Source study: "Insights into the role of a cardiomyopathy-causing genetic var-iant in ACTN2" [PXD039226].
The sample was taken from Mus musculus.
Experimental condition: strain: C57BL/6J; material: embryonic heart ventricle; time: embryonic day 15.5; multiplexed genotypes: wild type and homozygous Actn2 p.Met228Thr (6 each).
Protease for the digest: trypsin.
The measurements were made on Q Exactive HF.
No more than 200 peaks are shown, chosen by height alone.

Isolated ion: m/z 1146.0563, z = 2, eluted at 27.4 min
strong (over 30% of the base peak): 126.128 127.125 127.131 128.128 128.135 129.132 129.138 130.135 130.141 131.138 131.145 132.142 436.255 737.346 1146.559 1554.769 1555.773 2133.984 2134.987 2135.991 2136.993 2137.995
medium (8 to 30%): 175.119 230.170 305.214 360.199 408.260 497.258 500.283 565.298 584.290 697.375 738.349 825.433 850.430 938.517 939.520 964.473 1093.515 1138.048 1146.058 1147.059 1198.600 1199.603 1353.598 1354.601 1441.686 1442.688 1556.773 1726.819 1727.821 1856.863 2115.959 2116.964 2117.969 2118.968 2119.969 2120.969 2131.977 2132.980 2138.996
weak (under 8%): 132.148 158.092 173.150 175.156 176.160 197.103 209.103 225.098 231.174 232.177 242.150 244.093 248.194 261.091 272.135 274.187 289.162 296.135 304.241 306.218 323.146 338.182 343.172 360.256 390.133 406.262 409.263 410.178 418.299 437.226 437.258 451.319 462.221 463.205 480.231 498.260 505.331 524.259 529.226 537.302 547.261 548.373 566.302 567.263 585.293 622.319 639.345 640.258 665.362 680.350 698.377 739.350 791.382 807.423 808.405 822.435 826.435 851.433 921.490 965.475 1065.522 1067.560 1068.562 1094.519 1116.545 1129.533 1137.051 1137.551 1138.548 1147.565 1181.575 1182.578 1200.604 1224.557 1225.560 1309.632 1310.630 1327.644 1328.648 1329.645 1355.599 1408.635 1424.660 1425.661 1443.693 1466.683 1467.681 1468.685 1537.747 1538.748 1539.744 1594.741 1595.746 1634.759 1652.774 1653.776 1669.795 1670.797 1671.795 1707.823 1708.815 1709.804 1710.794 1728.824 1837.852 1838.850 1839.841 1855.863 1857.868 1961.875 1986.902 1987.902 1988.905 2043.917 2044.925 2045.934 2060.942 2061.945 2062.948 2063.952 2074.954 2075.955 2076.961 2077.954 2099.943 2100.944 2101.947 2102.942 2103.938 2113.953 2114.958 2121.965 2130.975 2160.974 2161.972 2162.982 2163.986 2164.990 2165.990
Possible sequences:
  [+304.2071]-MEGDLNEMEIQLSHANR, probability 99%
PTMs: a TMTpro tag on the N-terminus
Elemental formula: C88[13C]7H156N26[15N]2O33S2
Theoretical neutral mass: 2290.1007 Da
Error: -1.1 ppm
Backbone bonds with an ion: 16 of 16
Neutral mass: 2290.098 Da
Residues whose order the peaks leave open: none
Peaks accounted for: 126.128 reporter ion, 127.125 reporter ion, 127.131 reporter ion, 128.128 reporter ion, 128.135 reporter ion, 129.132 reporter ion, 129.138 reporter ion, 130.135 reporter ion, 130.141 reporter ion, 131.138 reporter ion, 131.145 reporter ion, 132.142 reporter ion, 132.148 reporter ion, 158.092 y1-NH3+, 175.119 y1+, 197.103 SH-CO internal, 209.103 HA internal, 225.098 SH internal, 242.150 IQ internal, 244.093 NE internal, 261.091 EM internal, 272.135 y2-NH3+, 289.162 y2+, 296.135 SHA internal, 305.214 cleaved tag, 306.218 cleaved tag isotope, 323.146 HAN internal, 338.182 LSH internal, 343.172 y3-NH3+, 360.199 y3+, 390.133 EME internal, 408.260 a1+, 409.263 a1+ isotope, 410.178 SHAN internal, 436.255 b1+, 437.258 b1+ isotope, 480.231 y4-NH3+, 497.258 y4+, 498.260 y4+ isotope, 537.302 a2+, 565.298 b2+, 566.302 b2+ isotope, 567.263 y5-NH3+, 584.290 y5+, 585.293 y5+ isotope, 622.319 b3+, 680.350 y6-NH3+, 697.375 y6+, 698.377 y6+ isotope, 737.346 b4+, 738.349 b4+ isotope, 739.350 b4+ 2nd isotope, 807.423 y7-H2O+, 808.405 y7-NH3+, 822.435 a5+, 825.433 y7+, 826.435 y7+ isotope, 850.430 b5+, 851.433 b5+ isotope, 921.490 y8-NH3+, 938.517 y8+, 939.520 y8+ isotope, 964.473 b6+, 965.475 b6+ isotope, 1065.522 a7+, 1067.560 y9+, 1068.562 y9+ isotope, 1093.515 b7+, 1094.519 b7+ isotope, 1137.051 precursor-H2O++, 1137.551 precursor-NH3++, 1138.048 precursor-NH3++ isotope, 1138.548 precursor-NH3++ 2nd isotope, 1146.058 precursor++, 1146.559 precursor++ isotope, 1147.059 precursor++ 2nd isotope, 1147.565 precursor++ 3rd isotope, 1181.575 y10-NH3+, 1182.578 y10-NH3+ isotope, 1198.600 y10+, 1199.603 y10+ isotope, 1200.604 y10+ 2nd isotope, 1224.557 b8+, 1225.560 b8+ isotope, 1309.632 y11-H2O+, 1310.630 y11-H2O+ isotope, 1327.644 y11+, 1328.648 y11+ isotope, 1329.645 y11+ 2nd isotope, 1353.598 b9+, 1354.601 b9+ isotope, 1355.599 b9+ 2nd isotope, 1424.660 y12-NH3+, 1425.661 y12-NH3+ isotope, 1441.686 y12+, 1442.688 y12+ isotope, 1443.693 y12+ 2nd isotope, 1466.683 b10+, 1467.681 b10+ isotope, 1468.685 b10+ 2nd isotope, 1537.747 y13-NH3+, 1538.748 y13-NH3+ isotope, 1539.744 y13-NH3+ 2nd isotope, 1554.769 y13+, 1555.773 y13+ isotope, 1556.773 y13+ 2nd isotope, 1594.741 b11+, 1595.746 b11+ isotope, 1652.774 y14-NH3+, 1653.776 y14-NH3+ isotope, 1669.795 y14+, 1670.797 y14+ isotope, 1671.795 y14+ 2nd isotope, 1707.823 b12+, 1708.815 y15-H2O+, 1709.804 y15-NH3+, 1710.794 y15-NH3+ isotope, 1726.819 y15+, 1727.821 y15+ isotope, 1728.824 y15+ 2nd isotope, 1837.852 y16-H2O+, 1838.850 y16-NH3+, 1839.841 y16-NH3+ isotope, 1855.863 y16+, 1856.863 y16+ isotope, 1857.868 y16+ 2nd isotope